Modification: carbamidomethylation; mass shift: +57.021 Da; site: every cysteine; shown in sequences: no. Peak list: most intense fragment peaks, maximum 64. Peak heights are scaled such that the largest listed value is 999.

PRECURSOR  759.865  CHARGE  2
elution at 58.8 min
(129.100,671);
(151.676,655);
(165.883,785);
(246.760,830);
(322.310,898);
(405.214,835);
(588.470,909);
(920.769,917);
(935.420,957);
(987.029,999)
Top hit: KGSVPDFTFYDSR
Conf.: toss-up
Other candidates: none found
Annotated peaks:
y7: 935.420

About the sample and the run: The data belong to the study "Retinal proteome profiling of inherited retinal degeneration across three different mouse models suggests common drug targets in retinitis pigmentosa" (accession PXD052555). The sample was taken from Mus musculus. Sample details: material: retina; genotype: Pde6b rd10 homozygous; health: retinitis pigmentosa model; time: postnatal day 38; setting: dark rearing to postnatal day 28, then cyclic light rearing for 9 days; sex: male. Proteolysis: trypsin. Instrument: Q Exactive, HCD.